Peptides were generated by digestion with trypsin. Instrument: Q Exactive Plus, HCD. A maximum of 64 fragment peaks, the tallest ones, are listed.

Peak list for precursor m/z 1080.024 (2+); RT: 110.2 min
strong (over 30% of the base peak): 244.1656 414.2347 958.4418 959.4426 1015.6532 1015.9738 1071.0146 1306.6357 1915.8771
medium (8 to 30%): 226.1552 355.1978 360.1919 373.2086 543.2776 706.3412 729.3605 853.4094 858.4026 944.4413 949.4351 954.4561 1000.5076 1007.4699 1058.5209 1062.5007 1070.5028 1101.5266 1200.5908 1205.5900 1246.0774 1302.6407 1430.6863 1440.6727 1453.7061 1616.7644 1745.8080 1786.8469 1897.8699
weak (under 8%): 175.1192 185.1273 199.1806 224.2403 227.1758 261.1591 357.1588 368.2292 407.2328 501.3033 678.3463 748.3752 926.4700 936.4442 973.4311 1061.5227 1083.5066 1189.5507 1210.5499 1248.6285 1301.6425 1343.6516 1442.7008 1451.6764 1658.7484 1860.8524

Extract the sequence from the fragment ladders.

The neutral mass is 2158.033 Da for the 2+ precursor at m/z 1080.024.

y series from the C-terminal end, starting value H2O + H+ (19.018):
y2 244.1656: +225.1478 = perhaps K + P (order unknown)
y3 373.2086: +129.0430 = E
y4 501.3033: +128.0947 = K
y5 729.3605: +228.0572 = C(+125.05)
y6 858.4026: +129.0421 = E
y7 959.4426: +101.0400 = T
y8 1058.5209: +99.0783 = V
y9 1205.5900: +147.0691 = F
y10 1306.6357: +101.0457 = T
y11 1453.7061: +147.0704 = F
y12 1616.7644: +163.0583 = Y
y13 1745.8080: +129.0436 = E
y14 1860.8524: +115.0444 = D
Last y ion to whole peptide (MH+): 298.19 = an unassigned stretch

The b ions, taken from the N-terminus, build up from a proton (1.007):
b? 414.2347: +413.2274 = an unassigned stretch
b? 543.2776: +129.0429 = E
b? 706.3412: +163.0636 = Y
b? 853.4094: +147.0682 = F
b? 954.4561: +101.0467 = T
b? 1101.5266: +147.0705 = F
b? 1200.5908: +99.0642 = V
b? 1301.6425: +101.0517 = T
b? 1430.6863: +129.0438 = E
b? 1658.7484: +228.0621 = C(+125.05)
b? 1786.8469: +128.0985 = K
b? 1915.8771: +129.0302 = E
Last b ion to whole peptide (MH+, less water): 225.15 = perhaps K + P (order unknown)

Sequence with mass gaps: {298.19}DEYFTFVTEC(nem)KE{225.1478}.

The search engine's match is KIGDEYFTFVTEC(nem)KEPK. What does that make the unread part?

KIG accounts for the 298.19 gap (calc. 298.200).
PK accounts for the 225.1478 gap (calc. 225.148).
Calculated mass 2158.029 Da; observed 2158.033 Da.

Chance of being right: 99%
Interpreted peaks: {"y2-H2O": 226.1552, "y2": 244.1656, "y3-H2O": 355.1978, "C(nem)K internal": 357.1588, "y3": 373.2086, "b4": 414.2347, "y4": 501.3033, "b5": 543.2776, "a6": 678.3463, "b6": 706.3412, "y5": 729.3605, "b7": 853.4094, "y6": 858.4026, "b8-H2O": 936.4442, "b15-H2O++": 949.4351, "b8": 954.4561, "b15++": 958.4418, "y7": 959.4426, "y16-NH3++": 1007.4699, "y16++": 1015.9738, "y8": 1058.5209, "parent-H2O++": 1071.0146, "b9-H2O": 1083.5066, "b9": 1101.5266, "b10": 1200.5908, "y9": 1205.5900, "b11": 1301.6425, "b11 M+1": 1302.6407, "y10": 1306.6357, "b12": 1430.6863, "y11": 1453.7061, "y12": 1616.7644, "b13": 1658.7484, "y13": 1745.8080, "b14": 1786.8469, "y14": 1860.8524, "b15-H2O": 1897.8699, "b15": 1915.8771}